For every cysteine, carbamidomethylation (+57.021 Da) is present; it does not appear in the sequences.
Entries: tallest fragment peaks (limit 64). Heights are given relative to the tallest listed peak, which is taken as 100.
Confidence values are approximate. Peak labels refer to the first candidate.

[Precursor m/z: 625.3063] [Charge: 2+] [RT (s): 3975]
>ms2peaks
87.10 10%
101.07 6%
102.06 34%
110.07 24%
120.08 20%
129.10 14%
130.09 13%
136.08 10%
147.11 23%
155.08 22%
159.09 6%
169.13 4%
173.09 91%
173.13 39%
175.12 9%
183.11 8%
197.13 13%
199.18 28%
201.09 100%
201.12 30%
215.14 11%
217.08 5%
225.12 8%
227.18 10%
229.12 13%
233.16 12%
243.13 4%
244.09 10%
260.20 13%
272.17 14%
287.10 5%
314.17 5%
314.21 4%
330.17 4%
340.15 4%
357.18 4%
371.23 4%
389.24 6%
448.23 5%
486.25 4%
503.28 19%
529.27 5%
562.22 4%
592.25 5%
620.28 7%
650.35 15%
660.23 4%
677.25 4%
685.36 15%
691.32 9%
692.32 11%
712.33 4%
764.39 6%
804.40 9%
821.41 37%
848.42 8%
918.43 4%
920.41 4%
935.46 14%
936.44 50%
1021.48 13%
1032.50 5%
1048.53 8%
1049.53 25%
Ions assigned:
147.11  y1
260.20  y2
389.24  y3
503.28  y4
650.35  y5
764.39  y6
821.41  y7
936.44  y8
1049.53  y9
201.09  b2
314.17  b3
129.10  y1-H2O
130.09  y1-NH3
371.23  y3-H2O
486.25  y4-NH3
918.43  y8-H2O
1032.50  y9-NH3
173.09  a2
201.12  internal LD-CO
215.14  internal EL-CO
225.12  internal EL-H2O
229.12  internal LD
243.13  internal EL
244.09  internal NE
287.10  internal DGN
357.18  internal NEL
102.06  immonium E
120.08  immonium F
Suggested sequence: AELDGNFNELK
How sure: 0.99
Calculated monoisotopic mass: 1248.5986 Da | Error: -0.5 ppm | Explained intensity: 61% | Neutral mass: 1248.598 Da
Another precursor seems to contribute: LLSEIVEQCR, charge 2, m/z 623.83; its peaks: y1 175.12, b2 227.18, b3 314.21, y4 592.25, y5 691.32, y6 804.40

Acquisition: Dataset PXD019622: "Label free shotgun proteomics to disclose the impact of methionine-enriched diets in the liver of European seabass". Sampled organism(s): Dicentrarchus labrax. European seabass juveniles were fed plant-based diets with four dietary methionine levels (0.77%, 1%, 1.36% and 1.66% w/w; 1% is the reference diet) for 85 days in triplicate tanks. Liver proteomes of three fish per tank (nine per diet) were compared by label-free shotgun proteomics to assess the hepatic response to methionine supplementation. The sample: material: liver; time: 85 days of feeding. The protease used was trypsin. MS/MS acquired on Q Exactive.